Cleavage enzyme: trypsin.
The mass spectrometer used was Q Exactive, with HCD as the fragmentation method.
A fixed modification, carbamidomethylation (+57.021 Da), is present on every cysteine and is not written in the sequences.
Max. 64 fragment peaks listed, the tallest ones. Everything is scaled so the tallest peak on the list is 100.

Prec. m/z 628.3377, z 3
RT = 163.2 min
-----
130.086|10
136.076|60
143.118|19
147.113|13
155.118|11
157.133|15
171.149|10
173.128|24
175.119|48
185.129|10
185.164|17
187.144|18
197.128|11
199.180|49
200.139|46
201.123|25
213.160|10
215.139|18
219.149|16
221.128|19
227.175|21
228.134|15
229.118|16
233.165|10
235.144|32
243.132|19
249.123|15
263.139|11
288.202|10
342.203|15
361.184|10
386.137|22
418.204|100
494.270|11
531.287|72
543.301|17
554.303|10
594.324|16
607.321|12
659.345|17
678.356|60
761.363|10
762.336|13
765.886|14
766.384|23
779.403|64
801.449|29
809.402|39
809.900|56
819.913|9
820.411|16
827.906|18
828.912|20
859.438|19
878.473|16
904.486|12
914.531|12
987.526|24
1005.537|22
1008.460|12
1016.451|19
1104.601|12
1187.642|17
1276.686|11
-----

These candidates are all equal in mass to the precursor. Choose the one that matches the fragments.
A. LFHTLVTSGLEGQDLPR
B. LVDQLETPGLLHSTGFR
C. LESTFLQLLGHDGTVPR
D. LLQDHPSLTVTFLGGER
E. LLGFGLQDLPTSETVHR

LLQDHPSLTVTFLGGER, choice D. Matched b and y ions by option: 1 for A, 4 for B, 2 for C, 14 for D and 3 for E.

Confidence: near certain, 99%
Labelled peaks: 175.119 (y1); 361.184 (y3); 418.204 (y4); 531.287 (y5); 678.356 (y6); 779.403 (y7); 878.473 (y8); 1276.686 (y12); 828.912 (y15^2); 227.175 (b2); 607.321 (b5); 904.486 (b8); 1005.537 (b9); 1104.601 (b10); 819.913 (y15-H2O^2); 820.411 (y15-NH3^2); 987.526 (b9-H2O); 494.270 (b9-H2O^2); 1187.642 (b11-H2O); 594.324 (b11-H2O^2); 199.180 (a2); 173.128 (internal SL-CO); 187.144 (internal LT-CO); 197.128 (internal LT-H2O); 201.123 (internal SL); 215.139 (internal LT); 221.128 (internal TF-CO); 228.134 (internal LGG); 249.123 (internal TF)